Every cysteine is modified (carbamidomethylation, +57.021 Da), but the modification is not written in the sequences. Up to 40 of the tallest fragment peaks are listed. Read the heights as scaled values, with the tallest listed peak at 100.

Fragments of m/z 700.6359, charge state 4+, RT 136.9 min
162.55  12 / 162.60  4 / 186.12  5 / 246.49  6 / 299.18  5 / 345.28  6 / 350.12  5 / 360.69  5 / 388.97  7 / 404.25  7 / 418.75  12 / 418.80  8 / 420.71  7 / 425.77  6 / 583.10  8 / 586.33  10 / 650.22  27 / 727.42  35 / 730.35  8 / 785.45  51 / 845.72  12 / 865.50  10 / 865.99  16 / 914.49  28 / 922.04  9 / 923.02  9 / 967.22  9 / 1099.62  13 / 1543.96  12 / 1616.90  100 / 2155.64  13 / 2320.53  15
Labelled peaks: 404.25 [y(4)] | 785.45 [y(8)] | 914.49 [y(9)] | 1099.62 [y(11)] | 727.42 [y(15)²⁺] | 1616.90 [y(16)] | 865.50 [y(17)²⁺] | 922.04 [y(18)²⁺] | 186.12 [b(2)] | 730.35 [b(7)]
Call: GKSQEEAVQLLYGLIAGKEPANVGVTK (confidence 0.90)
PTMs: none; Elemental formula: C124H207N33O40; Share of listed intensity explained: 55%; Bond coverage: 10 of 26; From protein: Tubulin polymerization-promoting protein family member 3-like (LOC113076656, A0A6P6NAC6); Protein positions: 153-179; Precursor neutral mass: 2798.514 Da; Order not shown by the fragments: G1-K2, S3-A7, V8-Q9, G13-A16, G17-K18, P20-V23, G24-K27

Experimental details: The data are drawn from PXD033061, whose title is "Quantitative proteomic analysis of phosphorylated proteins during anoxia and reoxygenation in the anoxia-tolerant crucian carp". Sample from Carassius carassius. Recorded for this sample: material: brain; extract: phosphopeptides (TiO2 enrichment). The proteins were cleaved with trypsin. Acquired on Q Exactive.